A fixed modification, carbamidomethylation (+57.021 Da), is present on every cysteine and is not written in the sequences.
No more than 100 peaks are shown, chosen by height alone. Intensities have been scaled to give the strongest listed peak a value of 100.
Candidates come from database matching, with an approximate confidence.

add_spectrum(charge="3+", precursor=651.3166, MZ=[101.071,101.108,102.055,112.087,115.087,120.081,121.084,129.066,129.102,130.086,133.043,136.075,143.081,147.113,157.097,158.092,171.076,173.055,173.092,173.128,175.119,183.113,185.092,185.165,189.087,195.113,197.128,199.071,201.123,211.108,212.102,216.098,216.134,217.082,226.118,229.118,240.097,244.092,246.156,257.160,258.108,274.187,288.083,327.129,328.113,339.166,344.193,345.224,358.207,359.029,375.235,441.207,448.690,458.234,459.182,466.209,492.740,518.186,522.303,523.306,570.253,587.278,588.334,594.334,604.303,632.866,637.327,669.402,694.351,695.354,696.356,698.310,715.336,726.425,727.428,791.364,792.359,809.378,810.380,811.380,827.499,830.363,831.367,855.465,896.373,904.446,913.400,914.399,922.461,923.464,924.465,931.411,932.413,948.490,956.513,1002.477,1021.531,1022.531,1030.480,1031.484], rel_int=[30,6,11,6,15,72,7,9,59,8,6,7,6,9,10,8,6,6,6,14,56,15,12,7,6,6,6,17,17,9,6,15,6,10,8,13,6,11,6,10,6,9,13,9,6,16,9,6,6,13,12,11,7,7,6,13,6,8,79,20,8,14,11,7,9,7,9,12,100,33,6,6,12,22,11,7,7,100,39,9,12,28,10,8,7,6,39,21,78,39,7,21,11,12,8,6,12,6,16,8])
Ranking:
1. KSQNEQDTVLDGDFTVR [0.99]
Mods: none; Explained intensity: 75%; Bond coverage: 15 of 16; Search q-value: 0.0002; From protein: Inter alpha-trypsin inhibitor, heavy chain 4 (Itih4, F7EYF5); Species: Rattus norvegicus; Measured neutral mass: 1950.928 Da
Peak annotations:
101.071 → immonium Q
101.108 → a1
102.055 → immonium E
112.087 → immonium R-17
120.081 → immonium F
121.084 → immonium F 13C
158.092 → y1-17
173.055 → internal DG
173.128 → internal TV-28
175.119 → y1
183.113 → internal TV-18
189.087 → internal DT-28
199.071 → internal DT-18
201.123 → internal TV
216.098 → internal SQ
216.134 → b2
217.082 → internal DT
229.118 → internal LD
240.097 → internal EQ-18
244.092 → internal NE
257.160 → y2-17
258.108 → internal EQ
274.187 → y2
288.083 → internal DGD
339.166 → y6-17^2
344.193 → b3
358.207 → y3-17
375.235 → y3
441.207 → b4-17
458.234 → b4
459.182 → internal SQNE
466.209 → b8^2
522.303 → y4
523.306 → y4 13C
570.253 → b5-17
587.278 → b5
637.327 → y5
694.351 → y6
695.354 → y6 13C
696.356 → y6 13C2
698.310 → b6-17
715.336 → b6
791.364 → y7-18
809.378 → y7
810.380 → y7 13C
811.380 → y7 13C2
830.363 → b7
831.367 → b7 13C
904.446 → y8-18
913.400 → b8-18
914.399 → b8-18 13C
922.461 → y8
923.464 → y8 13C
924.465 → y8 13C2
931.411 → b8
932.413 → b8 13C
1002.477 → a9
1021.531 → y9
1022.531 → y9 13C
1030.480 → b9
1031.484 → b9 13C

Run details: The biological material was derived from Rattus norvegicus. Sample details: method: nanoLC-MS/MS, data-dependent acquisition, label-free. Protease used: trypsin.